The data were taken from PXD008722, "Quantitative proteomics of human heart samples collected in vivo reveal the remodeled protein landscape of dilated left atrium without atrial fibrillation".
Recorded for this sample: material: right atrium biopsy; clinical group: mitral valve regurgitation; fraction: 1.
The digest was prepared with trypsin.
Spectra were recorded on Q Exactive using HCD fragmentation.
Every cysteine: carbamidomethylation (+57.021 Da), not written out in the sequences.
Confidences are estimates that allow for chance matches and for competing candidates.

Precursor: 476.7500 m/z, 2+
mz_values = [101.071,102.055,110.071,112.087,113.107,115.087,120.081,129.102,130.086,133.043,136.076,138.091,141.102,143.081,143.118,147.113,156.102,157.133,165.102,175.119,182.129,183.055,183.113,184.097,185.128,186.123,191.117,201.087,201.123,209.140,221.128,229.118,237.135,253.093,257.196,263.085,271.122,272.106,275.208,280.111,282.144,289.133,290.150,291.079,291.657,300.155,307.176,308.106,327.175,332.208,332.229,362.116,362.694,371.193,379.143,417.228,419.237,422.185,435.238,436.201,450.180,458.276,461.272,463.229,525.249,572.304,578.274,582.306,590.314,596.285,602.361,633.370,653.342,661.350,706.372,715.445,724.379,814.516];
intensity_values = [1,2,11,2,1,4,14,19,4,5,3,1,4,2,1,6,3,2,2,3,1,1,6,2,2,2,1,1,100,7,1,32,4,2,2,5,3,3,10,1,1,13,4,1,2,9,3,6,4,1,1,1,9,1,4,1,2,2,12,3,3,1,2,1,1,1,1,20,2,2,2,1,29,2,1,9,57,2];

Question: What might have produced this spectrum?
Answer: DLAAFCKK, secure

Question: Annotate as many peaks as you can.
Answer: a2+ = 201.123, y6+ = 724.379, b2+ = 229.118, y5+ = 653.342, y4+ = 582.306, y1-H2O+ = 129.102, imm. F = 120.081, internal CK = 289.133, y3+ = 435.238, y2+ = 275.208, b3+ = 300.155, y6++ = 362.694, y1+ = 147.113, internal FC = 308.106, imm. C(cam) = 133.043, y5++ = 327.175, internal AFC = 379.143, y1-NH3+ = 130.086, internal AAF = 290.150, internal AA-CO = 115.087, internal AAFC = 450.180, internal FCK = 436.201, y4++ = 291.657, internal LA = 185.128, internal AA = 143.081, y7++ = 419.237, y2-H2O+ = 257.196, internal LA-CO = 157.133, b4+ = 371.193, internal FC-CO = 280.111, b3-H2O+ = 282.144, y3-H2O+ = 417.228